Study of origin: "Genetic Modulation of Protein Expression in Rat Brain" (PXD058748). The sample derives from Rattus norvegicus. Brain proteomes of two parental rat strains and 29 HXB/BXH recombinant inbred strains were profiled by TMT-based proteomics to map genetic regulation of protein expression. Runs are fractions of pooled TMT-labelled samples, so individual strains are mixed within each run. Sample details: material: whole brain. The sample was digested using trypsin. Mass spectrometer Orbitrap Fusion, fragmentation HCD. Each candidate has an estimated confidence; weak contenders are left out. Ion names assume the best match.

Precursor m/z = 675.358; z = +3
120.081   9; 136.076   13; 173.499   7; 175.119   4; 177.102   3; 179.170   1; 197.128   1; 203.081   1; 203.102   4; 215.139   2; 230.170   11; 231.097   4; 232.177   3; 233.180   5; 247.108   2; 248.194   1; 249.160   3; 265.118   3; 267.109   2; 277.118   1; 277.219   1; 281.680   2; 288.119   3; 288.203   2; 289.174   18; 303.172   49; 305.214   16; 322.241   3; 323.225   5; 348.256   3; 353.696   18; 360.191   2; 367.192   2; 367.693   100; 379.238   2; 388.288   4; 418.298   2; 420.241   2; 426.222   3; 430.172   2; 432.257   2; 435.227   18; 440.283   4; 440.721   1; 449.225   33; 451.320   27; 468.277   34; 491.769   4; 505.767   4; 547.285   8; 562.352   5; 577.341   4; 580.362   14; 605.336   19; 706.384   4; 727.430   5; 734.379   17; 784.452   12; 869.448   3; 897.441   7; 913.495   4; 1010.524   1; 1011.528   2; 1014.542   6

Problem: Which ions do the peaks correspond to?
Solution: 451.320 (y1 +K(tmtpro)), 580.362 (y2 +E), 727.430 (y3 +F), 784.452 (y4 +G), 913.495 (y5 +E), 1014.542 (y6 +T), 468.277 (b1 +(tmtpro)-Y), 605.336 (b2 +H), 303.172 (b2(2+)), 734.379 (b3 +E), 367.693 (b3(2+)), 897.441 (b4 +Y), 449.225 (b4(2+)), 1010.524 (b5 +I), 505.767 (b5(2+)), 562.352 (y2-H2O), 281.680 (y2-H2O(2+)), 547.285 (b6-H2O(2+)), 440.283 (a1), 577.341 (a2), 706.384 (a3), 869.448 (a4), 197.128 (internal-IT-H2O), 203.102 (internal-TE-CO), 215.139 (internal-IT), 231.097 (internal-TE), 267.109 (internal-HE), 277.118 (internal-FE), 288.119 (internal-TEG), 430.172 (internal-HEY), 120.081 (immonium F), 136.076 (immonium Y), 305.214 (cleaved tag)

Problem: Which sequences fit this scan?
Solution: (tmtpro)-YHEYITEGFEK(tmtpro)
Match confidence: secure

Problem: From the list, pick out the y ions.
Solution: y1, y2, y3, y4, y5 and y6.

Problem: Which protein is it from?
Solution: Prostaglandin reductase 1 (Ptgr1, P97584), residues 298 to 308 (other genes whose proteins hold it: 1).

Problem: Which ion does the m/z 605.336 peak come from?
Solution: m/z 605.336 corresponds to b2, i.e. the first 2 residues (YH), charge 1+.